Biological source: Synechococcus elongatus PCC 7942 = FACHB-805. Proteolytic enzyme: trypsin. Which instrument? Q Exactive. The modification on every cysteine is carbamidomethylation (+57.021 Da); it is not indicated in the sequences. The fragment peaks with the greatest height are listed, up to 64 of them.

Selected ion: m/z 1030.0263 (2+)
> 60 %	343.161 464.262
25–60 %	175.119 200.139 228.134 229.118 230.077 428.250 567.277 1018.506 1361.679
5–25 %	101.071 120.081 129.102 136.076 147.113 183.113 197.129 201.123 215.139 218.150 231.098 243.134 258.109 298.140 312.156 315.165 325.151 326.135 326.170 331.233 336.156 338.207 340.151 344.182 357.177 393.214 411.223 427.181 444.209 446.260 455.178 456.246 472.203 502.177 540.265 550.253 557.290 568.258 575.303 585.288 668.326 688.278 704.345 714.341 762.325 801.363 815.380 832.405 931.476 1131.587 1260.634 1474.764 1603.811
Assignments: 101.071 immonium Q | 129.102 y1-H2O | 147.113 y1 | 197.129 int LT-H2O | 200.139 y2-H2O | 201.123 a2 | 215.139 int LT | 218.150 y2 | 228.134 int NL | 229.118 b2 | 230.077 int DN | 231.098 int TE | 243.134 int LE | 258.109 int QE | 315.165 a3 | 325.151 b3-H2O | 326.135 b3-NH3 | 326.170 int ELT-H2O | 331.233 y3 | 343.161 b3 | 344.182 int ELT | 357.177 int NLE | 428.250 y4-H2O | 444.209 int SVQE | 446.260 y4 | 456.246 b4 | 472.203 int DNLE | 502.177 int QEED | 557.290 y5-H2O | 567.277 b5-H2O | 568.258 b5-NH3 | 575.303 y5 | 585.288 b5 | 704.345 y6 | 815.380 y7-NH3 | 832.405 y7 | 931.476 y8 | 1018.506 y9 | 1131.587 y10 | 1260.634 y11 | 1361.679 y12 | 1474.764 y13 | 1603.811 y14
Putative IDs: {"LDNLELTEISVQEEDLAK": "firm"}
PTMs: none
Calculated monoisotopic mass: 2058.0368 Da
Precursor error: +0.6 ppm
Matched intensity: 73%
Backbone bonds with an ion: 16 of 17
Termini: one end was not made by the enzyme